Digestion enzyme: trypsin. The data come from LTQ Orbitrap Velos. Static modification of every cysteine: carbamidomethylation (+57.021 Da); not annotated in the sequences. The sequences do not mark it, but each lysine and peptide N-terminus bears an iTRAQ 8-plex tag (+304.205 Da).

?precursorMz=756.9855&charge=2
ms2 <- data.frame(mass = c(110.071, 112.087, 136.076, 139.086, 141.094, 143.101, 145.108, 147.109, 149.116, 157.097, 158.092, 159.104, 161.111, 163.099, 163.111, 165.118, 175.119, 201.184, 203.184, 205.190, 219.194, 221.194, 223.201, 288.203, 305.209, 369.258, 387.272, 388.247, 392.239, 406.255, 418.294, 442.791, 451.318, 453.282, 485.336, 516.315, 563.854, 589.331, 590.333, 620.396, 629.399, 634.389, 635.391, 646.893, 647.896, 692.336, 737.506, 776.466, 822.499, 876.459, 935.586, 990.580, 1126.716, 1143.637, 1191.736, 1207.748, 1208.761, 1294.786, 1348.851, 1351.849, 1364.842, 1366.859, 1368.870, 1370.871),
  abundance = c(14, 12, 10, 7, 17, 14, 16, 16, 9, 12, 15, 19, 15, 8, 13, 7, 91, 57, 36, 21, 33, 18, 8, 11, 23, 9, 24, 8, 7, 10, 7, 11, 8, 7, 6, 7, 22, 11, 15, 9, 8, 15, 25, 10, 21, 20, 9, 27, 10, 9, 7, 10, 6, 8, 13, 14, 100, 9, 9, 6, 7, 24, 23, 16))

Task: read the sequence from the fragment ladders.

In neutral form, the 2+ precursor at m/z 756.9855 has a mass of 1511.956 Da.

The y series is read from the C-terminus and starts from water plus a proton (19.018):
y1 175.119: +156.101 = R
y3 387.272: +212.153 = possibly L/I + V (order not shown)
y4 516.315: +129.043 = E
y5 629.399: +113.084 = L/I
y6 776.466: +147.067 = F
What remains between the final y ion and the whole peptide (MH+)? 736.50 = K(+304.21) with the terminal +304.21

b ladder, starting at 1.007 for a proton, read from the N-terminus:
b1 737.506: +736.499 = K(+304.21) with the terminal +304.21
b(n) 1126.716: +389.210 = an unassigned stretch
Delta mass, final b ion to full peptide (MH+ minus water): 368.24 = an unassigned stretch

Reading, N- to C-terminus: KFLE[212.153 Da]R (unresolved stretches are given as masses). Leu and Ile weigh the same, so both are written L.

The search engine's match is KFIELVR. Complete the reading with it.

Gap 212.153 -> LV (212.152)
The peptide's calculated mass is 1511.965 Da.

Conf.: 0.99
Explained peaks: {"175.119": "y1", "387.272": "y3", "516.315": "y4", "629.399": "y5", "776.466": "y6", "737.506": "b1", "1126.716": "b4", "563.854": "b4(2+)", "620.396": "b5(2+)", "158.092": "y1-17", "369.258": "y3-18", "112.087": "immonium R-17"}